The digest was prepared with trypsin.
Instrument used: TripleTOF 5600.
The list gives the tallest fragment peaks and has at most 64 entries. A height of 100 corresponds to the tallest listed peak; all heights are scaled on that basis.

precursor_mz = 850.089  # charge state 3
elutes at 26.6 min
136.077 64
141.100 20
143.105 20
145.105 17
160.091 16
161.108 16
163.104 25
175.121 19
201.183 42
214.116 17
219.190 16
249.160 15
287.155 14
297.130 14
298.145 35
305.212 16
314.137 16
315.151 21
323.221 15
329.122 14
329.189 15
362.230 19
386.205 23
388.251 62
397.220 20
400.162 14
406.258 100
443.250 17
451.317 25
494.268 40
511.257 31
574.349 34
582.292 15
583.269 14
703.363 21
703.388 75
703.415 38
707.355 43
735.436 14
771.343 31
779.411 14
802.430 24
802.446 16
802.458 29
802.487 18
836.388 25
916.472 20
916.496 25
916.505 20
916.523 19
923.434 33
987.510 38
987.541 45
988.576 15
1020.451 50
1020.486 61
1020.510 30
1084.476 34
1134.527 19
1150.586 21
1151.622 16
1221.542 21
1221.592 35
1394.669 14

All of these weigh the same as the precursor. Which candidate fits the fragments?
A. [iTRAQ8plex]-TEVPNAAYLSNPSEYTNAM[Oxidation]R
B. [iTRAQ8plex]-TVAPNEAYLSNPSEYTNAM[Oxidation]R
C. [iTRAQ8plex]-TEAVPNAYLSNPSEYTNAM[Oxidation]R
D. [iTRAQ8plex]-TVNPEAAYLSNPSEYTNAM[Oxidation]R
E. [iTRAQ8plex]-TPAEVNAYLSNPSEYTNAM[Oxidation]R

E, sequence [iTRAQ8plex]-TPAEVNAYLSNPSEYTNAM[Oxidation]R. Matched b and y ion counts: 7 for A, 7 for B, 8 for C, 7 for D and 11 for E.

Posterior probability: 99%
Assignments: 136.077 is immonium Y, 175.121 is y1, 305.212 is cleaved tag, 314.137 is int. PSE, 329.189 is y3-CH4SO, 406.258 is b1, 574.349 is b3, 703.388 is b4, 771.343 is y6, 802.458 is b5, 836.388 is y7-CH4SO, 916.505 is b6, 923.434 is y16++, 987.541 is b7, 1084.476 is y9, 1150.586 is b8, 1221.542 is y11-CH4SO